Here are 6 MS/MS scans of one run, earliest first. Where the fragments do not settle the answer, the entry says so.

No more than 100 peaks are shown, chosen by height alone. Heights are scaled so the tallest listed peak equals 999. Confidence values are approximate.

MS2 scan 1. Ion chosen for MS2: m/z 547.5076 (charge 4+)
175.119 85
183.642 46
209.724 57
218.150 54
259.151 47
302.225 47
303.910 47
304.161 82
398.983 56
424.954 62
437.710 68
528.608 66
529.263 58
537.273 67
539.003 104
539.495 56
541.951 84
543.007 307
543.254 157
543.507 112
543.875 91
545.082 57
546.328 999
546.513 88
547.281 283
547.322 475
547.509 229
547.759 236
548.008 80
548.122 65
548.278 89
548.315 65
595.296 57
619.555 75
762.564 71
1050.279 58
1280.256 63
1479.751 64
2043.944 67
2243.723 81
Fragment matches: no assignments
Ranked matches: not identified

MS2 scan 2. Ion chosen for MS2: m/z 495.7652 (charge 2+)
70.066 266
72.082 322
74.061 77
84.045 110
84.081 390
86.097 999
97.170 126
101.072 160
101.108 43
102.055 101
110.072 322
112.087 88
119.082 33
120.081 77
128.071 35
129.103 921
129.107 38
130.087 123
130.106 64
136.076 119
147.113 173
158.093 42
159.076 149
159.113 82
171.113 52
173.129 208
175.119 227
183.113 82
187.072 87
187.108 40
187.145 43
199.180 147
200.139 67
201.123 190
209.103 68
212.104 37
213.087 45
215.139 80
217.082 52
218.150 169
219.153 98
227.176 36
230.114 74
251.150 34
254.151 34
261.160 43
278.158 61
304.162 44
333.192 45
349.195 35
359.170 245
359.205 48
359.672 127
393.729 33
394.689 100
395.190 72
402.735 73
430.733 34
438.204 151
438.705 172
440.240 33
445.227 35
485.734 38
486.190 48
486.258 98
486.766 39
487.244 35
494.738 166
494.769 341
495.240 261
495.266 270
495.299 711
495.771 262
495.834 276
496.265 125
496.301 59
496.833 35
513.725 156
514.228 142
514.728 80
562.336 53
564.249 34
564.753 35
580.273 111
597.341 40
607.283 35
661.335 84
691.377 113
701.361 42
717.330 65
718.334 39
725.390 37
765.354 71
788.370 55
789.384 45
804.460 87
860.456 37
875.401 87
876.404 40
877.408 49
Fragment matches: 147.113 y1+; 333.192 y2+; 562.336 y4+; 691.377 y5+; 804.460 y6+; 402.735 y6++; 187.072 b2+; 129.103 y1-H2O+; 130.087 y1-NH3+; 393.729 y6-H2O++; 159.076 a2+; 486.766 p-H2O++; 74.061 imm T; 84.045 imm E-H2O; 84.081 imm K-NH3; 86.097 imm L/I; 101.108 imm K; 102.055 imm E; 130.106 y1-H2O+ isotope
Ranked matches:
  GEIETKWK - likely

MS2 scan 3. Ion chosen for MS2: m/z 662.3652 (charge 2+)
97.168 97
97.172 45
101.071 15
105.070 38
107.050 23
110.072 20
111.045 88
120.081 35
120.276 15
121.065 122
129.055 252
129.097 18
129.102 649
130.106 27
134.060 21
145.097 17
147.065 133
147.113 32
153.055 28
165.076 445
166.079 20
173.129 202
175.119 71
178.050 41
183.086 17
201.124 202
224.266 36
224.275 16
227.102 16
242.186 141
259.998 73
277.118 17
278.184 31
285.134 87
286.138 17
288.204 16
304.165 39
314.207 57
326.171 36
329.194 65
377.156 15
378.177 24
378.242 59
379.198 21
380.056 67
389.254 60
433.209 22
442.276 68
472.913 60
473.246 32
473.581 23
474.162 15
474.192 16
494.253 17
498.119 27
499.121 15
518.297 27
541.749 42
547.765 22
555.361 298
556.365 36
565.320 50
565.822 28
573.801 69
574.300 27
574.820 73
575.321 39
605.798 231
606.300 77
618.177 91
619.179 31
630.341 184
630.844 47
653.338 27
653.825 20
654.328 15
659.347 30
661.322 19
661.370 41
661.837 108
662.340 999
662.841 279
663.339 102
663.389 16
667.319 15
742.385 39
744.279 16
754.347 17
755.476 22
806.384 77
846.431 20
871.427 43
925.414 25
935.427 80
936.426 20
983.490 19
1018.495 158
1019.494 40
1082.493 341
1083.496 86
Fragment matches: no assignments
Ranked matches: none found
Some peaks fit a peptide that may have been co-isolated: IKFEM(ox)EQNLR (2+), giving 175.119 y1+; 242.186 b2+; 288.204 y2+; 389.254 b3+; 518.297 b4+; 659.347 y5+; 806.384 y6+; 935.427 y7+; 1082.493 y8+

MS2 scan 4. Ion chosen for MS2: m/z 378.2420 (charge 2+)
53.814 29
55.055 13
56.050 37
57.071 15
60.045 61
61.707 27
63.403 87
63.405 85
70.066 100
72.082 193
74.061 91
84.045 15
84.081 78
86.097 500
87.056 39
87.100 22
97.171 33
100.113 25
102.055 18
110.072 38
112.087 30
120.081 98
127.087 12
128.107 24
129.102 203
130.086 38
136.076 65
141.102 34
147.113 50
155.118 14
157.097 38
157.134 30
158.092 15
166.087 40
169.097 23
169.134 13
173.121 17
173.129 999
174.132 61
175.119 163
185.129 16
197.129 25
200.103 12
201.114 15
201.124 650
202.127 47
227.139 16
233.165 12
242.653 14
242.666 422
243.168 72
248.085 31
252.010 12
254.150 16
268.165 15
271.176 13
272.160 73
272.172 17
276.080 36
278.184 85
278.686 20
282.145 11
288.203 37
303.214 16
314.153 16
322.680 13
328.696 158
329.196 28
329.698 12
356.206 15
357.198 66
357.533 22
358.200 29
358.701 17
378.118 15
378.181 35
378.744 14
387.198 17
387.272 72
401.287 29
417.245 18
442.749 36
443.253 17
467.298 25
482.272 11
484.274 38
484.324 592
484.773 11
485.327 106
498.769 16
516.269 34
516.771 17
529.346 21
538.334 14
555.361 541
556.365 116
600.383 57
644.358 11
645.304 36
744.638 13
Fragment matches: 175.119 y1+; 288.203 y2+; 387.272 y3+; 484.324 y4+; 242.666 y4++; 555.361 y5+; 278.184 y5++; 201.124 b2+; 272.160 b3+; 158.092 y1-NH3+; 271.176 y2-NH3+; 467.298 y4-NH3+; 538.334 y5-NH3+; 254.150 b3-H2O+; 60.045 a1+; 173.129 a2+; 141.102 int. AP-CO; 157.134 int. LA-CO; 169.097 int. AP; 169.134 int. PV-CO; 185.129 int. LA; 197.129 int. PV; 268.165 int. APV; 70.066 imm P; 72.082 imm V; 86.097 imm L/I; 112.087 imm R-NH3; 87.100 imm L/I isotope; 174.132 a2+ isotope; 202.127 b2+ isotope; 243.168 y4++ isotope; 278.686 y5++ isotope; 485.327 y4+ isotope; 556.365 y5+ isotope
Ranked matches:
  SLAPVIR - likely

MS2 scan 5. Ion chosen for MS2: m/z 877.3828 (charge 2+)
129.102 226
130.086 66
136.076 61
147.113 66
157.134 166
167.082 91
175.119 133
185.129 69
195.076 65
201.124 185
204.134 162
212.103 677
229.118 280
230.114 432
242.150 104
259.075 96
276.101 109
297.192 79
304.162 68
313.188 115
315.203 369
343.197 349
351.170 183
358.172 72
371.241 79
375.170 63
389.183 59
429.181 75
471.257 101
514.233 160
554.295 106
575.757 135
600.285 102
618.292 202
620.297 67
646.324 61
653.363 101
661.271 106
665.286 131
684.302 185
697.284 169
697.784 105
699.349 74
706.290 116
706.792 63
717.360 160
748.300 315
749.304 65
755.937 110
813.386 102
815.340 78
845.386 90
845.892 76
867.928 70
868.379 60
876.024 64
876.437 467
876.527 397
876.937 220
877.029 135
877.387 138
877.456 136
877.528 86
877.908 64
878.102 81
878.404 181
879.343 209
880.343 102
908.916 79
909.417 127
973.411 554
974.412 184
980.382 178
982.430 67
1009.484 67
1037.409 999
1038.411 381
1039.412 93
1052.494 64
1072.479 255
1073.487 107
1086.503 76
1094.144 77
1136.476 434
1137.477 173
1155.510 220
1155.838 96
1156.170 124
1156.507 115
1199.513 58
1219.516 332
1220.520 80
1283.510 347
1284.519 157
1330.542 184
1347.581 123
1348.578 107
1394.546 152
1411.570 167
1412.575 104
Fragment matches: no assignments
Ranked matches: no confident match

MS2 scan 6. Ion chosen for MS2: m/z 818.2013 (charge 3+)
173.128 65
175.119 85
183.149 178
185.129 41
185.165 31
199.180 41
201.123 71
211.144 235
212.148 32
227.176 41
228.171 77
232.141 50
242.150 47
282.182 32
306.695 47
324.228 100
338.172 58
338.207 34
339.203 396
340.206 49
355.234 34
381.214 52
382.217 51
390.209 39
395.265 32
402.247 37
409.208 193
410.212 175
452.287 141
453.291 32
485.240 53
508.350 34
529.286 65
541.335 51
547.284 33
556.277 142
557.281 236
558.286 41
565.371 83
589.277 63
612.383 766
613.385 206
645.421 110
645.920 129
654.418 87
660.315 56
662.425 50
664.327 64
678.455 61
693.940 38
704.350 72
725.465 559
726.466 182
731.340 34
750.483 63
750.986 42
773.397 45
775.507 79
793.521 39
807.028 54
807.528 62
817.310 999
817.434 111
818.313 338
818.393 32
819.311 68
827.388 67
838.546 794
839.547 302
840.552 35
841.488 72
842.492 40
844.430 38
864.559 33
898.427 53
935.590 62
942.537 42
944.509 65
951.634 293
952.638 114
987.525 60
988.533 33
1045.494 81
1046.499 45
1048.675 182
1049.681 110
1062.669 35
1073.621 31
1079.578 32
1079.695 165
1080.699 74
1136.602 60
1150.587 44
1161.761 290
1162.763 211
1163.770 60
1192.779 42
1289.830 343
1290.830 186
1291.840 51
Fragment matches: no assignments
Ranked matches: unknown

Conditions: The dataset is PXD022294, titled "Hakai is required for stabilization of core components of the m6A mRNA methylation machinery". The sample originates from Drosophila melanogaster. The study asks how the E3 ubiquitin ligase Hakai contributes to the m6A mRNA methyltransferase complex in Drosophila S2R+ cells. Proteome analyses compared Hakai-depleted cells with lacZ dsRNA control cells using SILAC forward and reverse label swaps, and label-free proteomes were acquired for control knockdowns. The sample: strain: S2R+; material: cells; genotype: control knockdown (lacZ dsRNA). Digestion of the proteins employed trypsin. The instrument in this experiment was Q Exactive Plus; ions were fragmented by HCD.